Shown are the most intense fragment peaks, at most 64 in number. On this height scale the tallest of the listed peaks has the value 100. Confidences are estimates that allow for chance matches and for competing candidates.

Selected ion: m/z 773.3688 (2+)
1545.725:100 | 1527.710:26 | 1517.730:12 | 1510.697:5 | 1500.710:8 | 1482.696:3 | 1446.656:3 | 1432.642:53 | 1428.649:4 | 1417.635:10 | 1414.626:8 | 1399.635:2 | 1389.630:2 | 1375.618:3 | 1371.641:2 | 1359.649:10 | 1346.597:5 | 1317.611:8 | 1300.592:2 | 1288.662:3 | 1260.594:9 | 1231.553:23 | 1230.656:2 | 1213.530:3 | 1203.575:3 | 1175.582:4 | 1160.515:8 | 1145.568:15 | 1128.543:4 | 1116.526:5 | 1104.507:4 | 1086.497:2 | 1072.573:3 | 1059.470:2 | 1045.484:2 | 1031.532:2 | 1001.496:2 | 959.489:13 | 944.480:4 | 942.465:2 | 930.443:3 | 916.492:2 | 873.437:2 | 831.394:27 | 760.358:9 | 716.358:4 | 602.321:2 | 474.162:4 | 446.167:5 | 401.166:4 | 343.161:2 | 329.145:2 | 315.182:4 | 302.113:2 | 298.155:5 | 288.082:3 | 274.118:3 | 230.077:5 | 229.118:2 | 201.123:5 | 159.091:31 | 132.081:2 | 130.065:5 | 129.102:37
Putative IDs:
  KSTNSRFENYGDK | doubtful, 20%
  SSVNDIGDD[-18.0106]WKATR | doubtful, 10%
  SSVNDIGD[-18.0106]DWKATR | doubtful, 5%
Neutral mass: 1544.723 Da
Peaks accounted for under the best match: 129.102 [y1-H2O], 1399.635 [b12], 1417.635 [y12], 1545.725 [precursor]

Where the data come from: The material is from Homo sapiens. Recorded for this sample: strain: HEK293T; material: cell lysate pulldown; extract: neutravidin affinity pulldown. Peptides were produced with trypsin as the protease. Tandem mass spectra were obtained on Orbitrap Exploris 480. The peak lists were processed by MaxQuant, which moves fragments of known charge to their 1+ m/z.